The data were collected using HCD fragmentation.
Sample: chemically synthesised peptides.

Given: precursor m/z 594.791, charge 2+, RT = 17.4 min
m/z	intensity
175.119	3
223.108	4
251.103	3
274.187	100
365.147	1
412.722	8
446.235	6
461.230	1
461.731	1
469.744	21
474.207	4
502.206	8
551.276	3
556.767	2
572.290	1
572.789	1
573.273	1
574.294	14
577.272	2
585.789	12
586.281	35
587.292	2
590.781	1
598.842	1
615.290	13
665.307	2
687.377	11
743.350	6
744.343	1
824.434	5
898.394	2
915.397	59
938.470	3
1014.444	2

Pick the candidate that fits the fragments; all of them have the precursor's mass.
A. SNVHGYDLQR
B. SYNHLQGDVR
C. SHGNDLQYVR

SYNHLQGDVR, candidate B. Series b and y, matched ions: 3 for A, 16 for B and 5 for C.

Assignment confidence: 99%
Labelled peaks:
175.119	y1+
223.108	a2+
251.103	b2+
274.187	y2+
365.147	b3+
412.722	y7++
446.235	y4+
461.230	y8-NH3++
461.731	y8-NH3++ isotope
469.744	y8++
474.207	a4+
502.206	b4+
551.276	y9++
574.294	y5+
585.789	parent-H2O++
586.281	parent-NH3++
587.292	a5+
615.290	b5+
687.377	y6+
743.350	b6+
824.434	y7+
915.397	b8+
938.470	y8+